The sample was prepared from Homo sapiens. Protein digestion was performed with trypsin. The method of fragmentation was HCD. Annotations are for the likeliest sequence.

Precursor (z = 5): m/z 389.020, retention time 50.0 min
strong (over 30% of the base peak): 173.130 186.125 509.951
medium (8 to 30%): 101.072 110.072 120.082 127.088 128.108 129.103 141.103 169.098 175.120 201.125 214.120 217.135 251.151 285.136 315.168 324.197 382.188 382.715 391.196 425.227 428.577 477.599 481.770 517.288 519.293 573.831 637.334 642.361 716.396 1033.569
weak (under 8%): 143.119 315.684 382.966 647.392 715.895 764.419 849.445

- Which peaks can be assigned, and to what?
  y1 +R at 175.120 | y3 +SE at 391.196 | y4 +K at 519.293 | y5 +K at 647.392 | y5^2 at 324.197 | y7 +SD at 849.445 | y7^2 at 425.227 | y8^2 +L at 481.770 | y9 +A at 1033.569 | y9^2 at 517.288 | y10^2 +L at 573.831 | y11^2 +H at 642.361 | y11^3 at 428.577 | y12^2 +F at 715.895 | y12^3 at 477.599 | y13^2 +P at 764.419 | y13^3 at 509.951 | b2 +TV at 201.125 | b3 +N at 315.168 | y5-NH3^2 at 315.684 | a2 at 173.130 | internal VN-CO at 186.125 | internal VN at 214.120 | internal HL at 251.151 | internal FH at 285.136 | internal PFH at 382.188 | imm(H) at 110.072 | imm(F) at 120.082 | y12^2 iso1 at 716.396

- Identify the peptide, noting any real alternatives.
  TVNVPFHLALSDKKSER, 0.99

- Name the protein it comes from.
  Rab3 GTPase-activating protein non-catalytic subunit (RAB3GAP2, Q9H2M9), residues 534 to 550.

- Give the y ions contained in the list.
  y1, y3, y4, y5, y7, y8, y9, y10, y11, y12 and y13.

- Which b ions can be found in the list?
  b2 and b3.

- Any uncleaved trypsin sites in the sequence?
  Yes; the enzyme missed 2, after K13 and K14.